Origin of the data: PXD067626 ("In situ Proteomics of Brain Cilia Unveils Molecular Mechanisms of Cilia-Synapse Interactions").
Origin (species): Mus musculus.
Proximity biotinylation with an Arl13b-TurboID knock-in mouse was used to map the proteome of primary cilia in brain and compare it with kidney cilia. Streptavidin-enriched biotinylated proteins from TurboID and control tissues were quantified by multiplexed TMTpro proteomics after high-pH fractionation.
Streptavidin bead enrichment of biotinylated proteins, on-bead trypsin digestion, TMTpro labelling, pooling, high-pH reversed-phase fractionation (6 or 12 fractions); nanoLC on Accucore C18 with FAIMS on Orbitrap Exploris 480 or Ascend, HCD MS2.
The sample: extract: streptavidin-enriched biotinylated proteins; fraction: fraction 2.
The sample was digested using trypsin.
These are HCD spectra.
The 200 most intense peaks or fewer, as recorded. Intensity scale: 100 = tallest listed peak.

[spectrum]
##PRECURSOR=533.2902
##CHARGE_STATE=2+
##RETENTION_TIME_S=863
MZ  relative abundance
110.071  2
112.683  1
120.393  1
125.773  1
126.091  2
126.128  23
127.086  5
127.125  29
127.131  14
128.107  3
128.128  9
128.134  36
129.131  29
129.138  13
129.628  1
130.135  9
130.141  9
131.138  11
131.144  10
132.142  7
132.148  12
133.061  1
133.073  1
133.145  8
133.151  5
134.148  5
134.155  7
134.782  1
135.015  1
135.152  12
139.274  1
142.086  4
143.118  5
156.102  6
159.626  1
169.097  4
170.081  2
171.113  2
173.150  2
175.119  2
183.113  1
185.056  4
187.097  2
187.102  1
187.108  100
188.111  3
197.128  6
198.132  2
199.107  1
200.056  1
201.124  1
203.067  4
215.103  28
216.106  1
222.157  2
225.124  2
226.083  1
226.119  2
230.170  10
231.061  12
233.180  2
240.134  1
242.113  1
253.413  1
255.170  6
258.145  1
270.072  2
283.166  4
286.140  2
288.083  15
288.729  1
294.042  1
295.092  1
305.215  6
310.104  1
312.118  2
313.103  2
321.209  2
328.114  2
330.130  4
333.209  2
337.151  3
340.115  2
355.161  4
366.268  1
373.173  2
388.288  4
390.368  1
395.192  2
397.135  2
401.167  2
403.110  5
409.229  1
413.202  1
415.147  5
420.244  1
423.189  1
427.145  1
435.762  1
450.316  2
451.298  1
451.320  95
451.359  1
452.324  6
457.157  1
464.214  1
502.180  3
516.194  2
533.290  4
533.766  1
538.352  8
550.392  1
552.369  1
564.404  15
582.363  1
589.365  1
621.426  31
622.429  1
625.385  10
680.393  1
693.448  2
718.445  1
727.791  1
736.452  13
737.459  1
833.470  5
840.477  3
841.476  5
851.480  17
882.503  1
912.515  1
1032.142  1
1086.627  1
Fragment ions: 126.128 = reporter ion, 127.125 = reporter ion, 127.131 = reporter ion, 128.128 = reporter ion, 128.134 = reporter ion, 129.131 = reporter ion, 129.138 = reporter ion, 130.135 = reporter ion, 130.141 = reporter ion, 131.138 = reporter ion, 131.144 = reporter ion, 132.142 = reporter ion, 132.148 = reporter ion, 133.145 = reporter ion, 133.151 = reporter ion, 134.148 = reporter ion, 134.155 = reporter ion, 135.152 = reporter ion, 143.118 = int GL-CO, 171.113 = int GL, 187.108 = a2, 188.111 = a2 iso1, 203.067 = int DD-CO, 215.103 = b2, 216.106 = b2 iso1, 231.061 = int DD, 286.140 = int DGL, 288.083 = int DDG, 305.215 = cleaved tag, 312.118 = b3-H2O, 330.130 = b3, 401.167 = int DDGL, 427.145 = b4-H2O, 451.320 = y1, 452.324 = y1 iso1, 502.180 = b5, 533.290 = parent++, 564.404 = y2, 621.426 = y3, 622.429 = y3 iso1, 718.445 = y4-H2O, 736.452 = y4, 737.459 = y4 iso1, 833.470 = y5-H2O, 851.480 = y5
Proposed sequence: DVDDGLK[TMTpro] (95%)
Elemental formula: C39[13C]7H77N9[15N]2O17
Error: -1.5 ppm
Bonds covered: 5 of 6
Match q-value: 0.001
Source protein: Acetyl-CoA carboxylase 1 (Acaca, Q5SWU9)
Residues: 292-298
Protein's organism: Mus musculus
Observed mass: 1064.566 Da